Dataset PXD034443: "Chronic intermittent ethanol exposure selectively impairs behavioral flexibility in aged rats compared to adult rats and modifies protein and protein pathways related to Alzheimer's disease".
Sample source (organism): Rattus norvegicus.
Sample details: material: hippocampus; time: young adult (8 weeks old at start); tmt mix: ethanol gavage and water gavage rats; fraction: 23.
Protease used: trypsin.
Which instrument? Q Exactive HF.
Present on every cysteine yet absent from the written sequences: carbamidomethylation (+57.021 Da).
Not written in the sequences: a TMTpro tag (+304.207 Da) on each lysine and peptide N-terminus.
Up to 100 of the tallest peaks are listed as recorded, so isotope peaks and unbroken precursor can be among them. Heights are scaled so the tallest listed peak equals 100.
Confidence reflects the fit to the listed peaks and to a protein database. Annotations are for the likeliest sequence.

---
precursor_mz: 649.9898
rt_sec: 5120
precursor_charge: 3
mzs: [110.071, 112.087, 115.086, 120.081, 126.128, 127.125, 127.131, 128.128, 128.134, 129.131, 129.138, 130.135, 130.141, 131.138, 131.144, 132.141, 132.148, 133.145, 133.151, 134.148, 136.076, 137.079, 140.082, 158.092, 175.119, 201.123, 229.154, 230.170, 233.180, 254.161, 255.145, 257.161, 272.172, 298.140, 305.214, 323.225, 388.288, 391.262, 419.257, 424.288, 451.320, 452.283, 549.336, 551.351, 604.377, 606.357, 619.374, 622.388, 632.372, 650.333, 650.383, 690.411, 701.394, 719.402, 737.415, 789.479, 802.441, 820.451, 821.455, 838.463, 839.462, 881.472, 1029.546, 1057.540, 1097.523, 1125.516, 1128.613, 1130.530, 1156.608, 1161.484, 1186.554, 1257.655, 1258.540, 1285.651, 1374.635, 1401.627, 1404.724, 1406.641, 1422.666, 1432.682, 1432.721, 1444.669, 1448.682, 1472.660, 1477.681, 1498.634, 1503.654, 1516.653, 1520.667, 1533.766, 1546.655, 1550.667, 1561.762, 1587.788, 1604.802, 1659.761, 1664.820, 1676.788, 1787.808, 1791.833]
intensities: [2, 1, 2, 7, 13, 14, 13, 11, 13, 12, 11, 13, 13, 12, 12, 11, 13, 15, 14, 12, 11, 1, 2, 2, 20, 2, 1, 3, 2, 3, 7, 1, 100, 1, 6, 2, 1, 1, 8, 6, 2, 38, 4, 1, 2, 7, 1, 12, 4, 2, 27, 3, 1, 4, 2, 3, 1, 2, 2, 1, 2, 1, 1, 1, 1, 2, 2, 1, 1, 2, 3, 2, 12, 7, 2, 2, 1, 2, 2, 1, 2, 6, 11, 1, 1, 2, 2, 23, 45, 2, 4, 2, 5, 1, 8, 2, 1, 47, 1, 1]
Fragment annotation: none
Possible sequences: no peptide assigned
Precursor neutral mass: 1946.948 Da